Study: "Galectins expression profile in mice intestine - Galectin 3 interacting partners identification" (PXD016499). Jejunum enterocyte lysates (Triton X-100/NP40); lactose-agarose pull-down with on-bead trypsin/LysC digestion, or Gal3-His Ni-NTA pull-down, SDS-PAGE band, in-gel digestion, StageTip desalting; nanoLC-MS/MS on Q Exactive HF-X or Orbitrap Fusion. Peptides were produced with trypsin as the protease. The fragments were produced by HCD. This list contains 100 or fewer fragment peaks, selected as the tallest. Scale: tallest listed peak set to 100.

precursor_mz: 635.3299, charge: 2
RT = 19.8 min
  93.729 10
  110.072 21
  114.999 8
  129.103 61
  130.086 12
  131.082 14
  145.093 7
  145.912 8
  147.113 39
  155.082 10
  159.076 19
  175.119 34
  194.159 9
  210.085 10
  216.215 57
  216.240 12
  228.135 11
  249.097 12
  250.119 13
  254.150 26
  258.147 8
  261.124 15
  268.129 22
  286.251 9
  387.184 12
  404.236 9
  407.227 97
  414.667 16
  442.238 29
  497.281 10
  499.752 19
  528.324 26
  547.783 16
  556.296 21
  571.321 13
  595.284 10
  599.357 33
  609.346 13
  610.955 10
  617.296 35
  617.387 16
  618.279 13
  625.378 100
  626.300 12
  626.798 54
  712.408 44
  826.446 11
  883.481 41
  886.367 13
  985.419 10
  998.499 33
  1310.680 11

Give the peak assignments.
- y1, 147.113
- y4, 528.324
- y5, 625.378
- y6, 712.408
- y7, 826.446
- y8, 883.481
- y8²⁺, 442.238
- y9, 998.499
- y9²⁺, 499.752
- y10²⁺, 556.296
- b2, 159.076
- b4, 387.184
- y1-H2O, 129.103
- y1-NH3, 130.086
- y10-NH3²⁺, 547.783
- b3-H2O, 254.150
- a2, 131.082

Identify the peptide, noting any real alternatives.
GTLDGNSPPQRK - 99%

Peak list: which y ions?
y1, y4, y5, y6, y7, y8, y9 and y10.